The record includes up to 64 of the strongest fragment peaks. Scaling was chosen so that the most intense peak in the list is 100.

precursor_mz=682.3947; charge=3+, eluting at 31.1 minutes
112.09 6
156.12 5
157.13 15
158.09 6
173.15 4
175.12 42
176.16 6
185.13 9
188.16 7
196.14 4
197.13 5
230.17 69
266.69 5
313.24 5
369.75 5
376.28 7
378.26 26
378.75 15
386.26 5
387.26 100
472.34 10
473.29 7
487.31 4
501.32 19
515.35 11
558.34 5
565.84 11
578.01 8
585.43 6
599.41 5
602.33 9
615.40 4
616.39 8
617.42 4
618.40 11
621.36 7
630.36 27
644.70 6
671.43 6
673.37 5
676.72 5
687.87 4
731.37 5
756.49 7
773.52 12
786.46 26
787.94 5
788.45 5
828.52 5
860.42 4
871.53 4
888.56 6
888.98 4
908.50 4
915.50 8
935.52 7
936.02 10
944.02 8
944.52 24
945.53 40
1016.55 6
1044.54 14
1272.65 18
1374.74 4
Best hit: IAEK(tmt)DEEIDQLK(tmt)R - confident, 99%
Elemental formula: C83[13C]8H155N21[15N]2O29 | Monoisotopic mass: 2044.1570 Da | Share of listed intensity explained: 66% | Bonds covered: 10 of 12 | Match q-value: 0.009 | Measured neutral mass: 2044.162 Da | Order taken from the database: I8-D9, Q10-L11
Peaks accounted for:
112.09 6 R-NH3 immonium
156.12 5 n/a
157.13 15 a2
158.09 6 y1-NH3
173.15 4 n/a
175.12 42 y1
176.16 6 n/a
185.13 9 b2
188.16 7 n/a
196.14 4 n/a
197.13 5 n/a
230.17 69 intact tag
266.69 5 y2++
313.24 5 n/a
369.75 5 n/a
376.28 7 n/a
378.26 26 n/a
378.75 15 y4-NH3++
386.26 5 n/a
387.26 100 y4++
472.34 10 n/a
473.29 7 internal K(tmt)D
487.31 4 internal EK(tmt)
501.32 19 y6++
515.35 11 y2-NH3
558.34 5 internal AEK(tmt)
565.84 11 y7++
578.01 8 y10+++
585.43 6 n/a
599.41 5 internal QLK(tmt)
602.33 9 internal EK(tmt)D
615.40 4 n/a
616.39 8 n/a
617.42 4 n/a
618.40 11 n/a
621.36 7 y8-H2O++
630.36 27 y8++
644.70 6 y12+++
671.43 6 b4
673.37 5 internal AEK(tmt)D
676.72 5 prec-NH3+++
687.87 4 y9++
731.37 5 n/a
756.49 7 y4-NH3
773.52 12 y4
786.46 26 b5
787.94 5 n/a
788.45 5 n/a
828.52 5 n/a
860.42 4 n/a
871.53 4 n/a
888.56 6 n/a
888.98 4 n/a
908.50 4 n/a
915.50 8 b6
935.52 7 n/a
936.02 10 n/a
944.02 8 n/a
944.52 24 n/a
945.53 40 n/a
1016.55 6 a7
1044.54 14 b7
1272.65 18 b9
1374.74 4 y9

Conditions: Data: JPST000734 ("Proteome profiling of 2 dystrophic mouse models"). Source organism: Mus musculus. Sample details: strain: C57BL/6 background; material: tibialis anterior muscle; health: mixed: healthy and Duchenne muscular dystrophy models; time: 16 weeks of age; multiplexed genotypes: wild type, mdx, mdx52 (3 mice each); fraction: IEF fraction 56. The digestion used trypsin. Instrument = Q Exactive; fragmentation = HCD.